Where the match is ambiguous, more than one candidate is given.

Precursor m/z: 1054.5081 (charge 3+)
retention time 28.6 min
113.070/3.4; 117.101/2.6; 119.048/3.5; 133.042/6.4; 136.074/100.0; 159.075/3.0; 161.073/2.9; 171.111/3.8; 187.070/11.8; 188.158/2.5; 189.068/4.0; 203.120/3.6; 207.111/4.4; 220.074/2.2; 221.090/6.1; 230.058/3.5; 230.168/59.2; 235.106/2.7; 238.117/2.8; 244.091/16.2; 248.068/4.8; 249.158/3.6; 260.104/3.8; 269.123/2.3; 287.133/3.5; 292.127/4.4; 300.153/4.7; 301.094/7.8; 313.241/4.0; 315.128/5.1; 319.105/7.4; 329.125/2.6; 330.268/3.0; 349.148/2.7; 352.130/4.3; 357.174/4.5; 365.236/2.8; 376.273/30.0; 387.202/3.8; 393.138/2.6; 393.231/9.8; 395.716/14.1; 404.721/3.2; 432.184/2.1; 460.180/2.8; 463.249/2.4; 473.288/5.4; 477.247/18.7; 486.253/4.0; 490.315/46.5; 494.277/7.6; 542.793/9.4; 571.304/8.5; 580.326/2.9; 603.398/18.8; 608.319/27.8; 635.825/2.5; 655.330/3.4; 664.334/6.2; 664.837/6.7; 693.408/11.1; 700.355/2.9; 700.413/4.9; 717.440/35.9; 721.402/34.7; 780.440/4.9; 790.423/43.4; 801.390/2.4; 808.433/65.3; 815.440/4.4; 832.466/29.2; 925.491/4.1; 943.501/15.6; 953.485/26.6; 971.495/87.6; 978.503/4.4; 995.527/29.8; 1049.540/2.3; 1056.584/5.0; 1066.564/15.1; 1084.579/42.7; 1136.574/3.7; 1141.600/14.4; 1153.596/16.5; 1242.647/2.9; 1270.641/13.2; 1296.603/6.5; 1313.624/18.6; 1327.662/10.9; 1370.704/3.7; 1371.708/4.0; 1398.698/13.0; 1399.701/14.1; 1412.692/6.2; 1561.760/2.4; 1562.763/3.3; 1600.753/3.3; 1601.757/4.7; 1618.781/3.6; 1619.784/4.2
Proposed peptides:
1. (+229.16)-YTNLSYIGEGAYGMVC(+57.02)SAYDNLNK(+229.16), 0.99
Modified residues: a TMT 6/10/11-plex tag on the N-terminus, carbamidomethylation on C16 and a TMT 6/10/11-plex tag on K24; Intensity explained: 89%; Cleavages seen: 23 of 23; Observed mass: 3160.502 Da; Order not fixed by the main ion series: none
Annotation:
* 133.042 = immonium C(cam)
* 136.074 = immonium Y
* 159.075 = SA internal
* 161.073 = GM-CO internal
* 171.111 = IG internal
* 187.070 = GE internal
* 189.068 = GM internal
* 207.111 = AY-CO internal
* 220.074 = C(+57.02)S-CO internal
* 221.090 = YG internal
* 230.058 = C(+57.02)S-H2O internal
* 230.168 = whole tag
* 235.106 = AY internal
* 244.091 = GEG internal
* 248.068 = C(+57.02)S internal
* 260.104 = VC(+57.02) internal
* 292.127 = GAY internal
* 300.153 = IGE internal
* 301.094 = C(+57.02)SA-H2O internal
* 315.128 = GEGA internal
* 319.105 = C(+57.02)SA internal
* 349.148 = GAYG internal
* 352.130 = YGM internal
* 357.174 = IGEG internal
* 365.236 = a1
* 376.273 = y1
* 393.138 = YDN internal
* 393.231 = b1
* 473.288 = y2-NH3
* 490.315 = y2
* 494.277 = b2
* 580.326 = a3
* 603.398 = y3
* 608.319 = b3
* 693.408 = a4
* 700.413 = y4-NH3
* 717.440 = y4
* 721.402 = b4
* 780.440 = a5
* 790.423 = b5-H2O
* 808.433 = b5
* 815.440 = y5-NH3
* 832.466 = y5
* 943.501 = a6
* 953.485 = b6-H2O
* 971.495 = b6
* 978.503 = y6-NH3
* 995.527 = y6
* 1049.540 = y7-NH3
* 1056.584 = a7
* 1066.564 = y7
* 1084.579 = b7
* 1136.574 = y8-NH3
* 1141.600 = b8
* 1153.596 = y8
* 1242.647 = a9
* 1270.641 = b9
* 1296.603 = y9-NH3
* 1313.624 = y9
* 1327.662 = b10
* 1370.704 = a11
* 1371.708 = a11 iso1
* 1398.698 = b11
* 1399.701 = b11 iso1
* 1412.692 = y10
* 1561.760 = b12
* 1562.763 = b12 iso1
* 1600.753 = y12
* 1601.757 = b13-NH3
* 1618.781 = b13
* 1619.784 = b13 iso1

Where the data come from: The enzyme used for digestion was trypsin. How were the ions fragmented? By HCD.